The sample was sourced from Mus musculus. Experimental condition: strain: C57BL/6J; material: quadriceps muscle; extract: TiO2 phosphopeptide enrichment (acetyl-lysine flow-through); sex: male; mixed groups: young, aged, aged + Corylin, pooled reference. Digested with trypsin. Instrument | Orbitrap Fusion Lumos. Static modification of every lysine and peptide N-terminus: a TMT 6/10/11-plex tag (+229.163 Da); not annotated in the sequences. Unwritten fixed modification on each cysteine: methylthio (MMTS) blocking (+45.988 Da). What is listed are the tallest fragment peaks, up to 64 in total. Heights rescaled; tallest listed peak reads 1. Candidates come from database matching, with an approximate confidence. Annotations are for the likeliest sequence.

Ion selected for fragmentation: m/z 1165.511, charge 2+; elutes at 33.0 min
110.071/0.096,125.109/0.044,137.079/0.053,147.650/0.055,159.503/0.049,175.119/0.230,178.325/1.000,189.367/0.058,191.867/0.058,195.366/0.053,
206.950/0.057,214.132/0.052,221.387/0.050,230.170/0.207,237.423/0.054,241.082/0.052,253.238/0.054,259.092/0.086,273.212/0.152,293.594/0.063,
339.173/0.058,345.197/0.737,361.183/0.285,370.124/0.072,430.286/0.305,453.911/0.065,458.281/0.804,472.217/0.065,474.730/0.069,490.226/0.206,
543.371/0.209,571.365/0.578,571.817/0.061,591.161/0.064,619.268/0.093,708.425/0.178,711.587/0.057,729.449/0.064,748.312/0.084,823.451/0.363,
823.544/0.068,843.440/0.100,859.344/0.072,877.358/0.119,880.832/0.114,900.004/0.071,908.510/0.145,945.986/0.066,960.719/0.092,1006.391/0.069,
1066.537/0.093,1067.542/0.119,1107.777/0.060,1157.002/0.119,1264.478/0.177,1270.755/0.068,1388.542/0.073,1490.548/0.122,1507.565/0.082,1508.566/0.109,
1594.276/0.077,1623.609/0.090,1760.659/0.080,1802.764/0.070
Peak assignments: 175.119 = y1 +R | 361.183 = y3 +GQ[Deamidated] | 490.226 = y4 +E | 619.268 = y5 +E | 748.312 = y6 +E | 877.358 = y7 +E | 1006.391 = y8 +E | 1264.478 = y10 +EE | 1507.565 = y12 +QD | 345.197 = b1 +D | 458.281 = b2 +L | 571.365 = b3 +I | 708.425 = b4 +H | 823.451 = b5 +D | 1066.537 = b7 +QD | 472.217 = y4-18 | 859.344 = y7-18 | 1490.548 = y12-17 | 430.286 = a2 | 543.371 = a3 | 1157.002 = prec-17(2+) | 241.082 = EE-18 internal | 259.092 = EE internal | 110.071 = immonium H | 230.170 = whole tag | 1067.542 = b7 M+1 | 1508.566 = y12 M+1
Top candidate: DLIHDQDEEEEEEEGQ[Deamidated]R
Conf.: 98%
PTMs: deamidation on Q16; Bonds covered: 13 of 16; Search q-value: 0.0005; Protein match: NSFL1 cofactor p47 (Nsfl1c, Q9CZ44); Residues: 77-93; Species: Mus musculus; Stretches of unproven order: Q6-D7, G15-Q16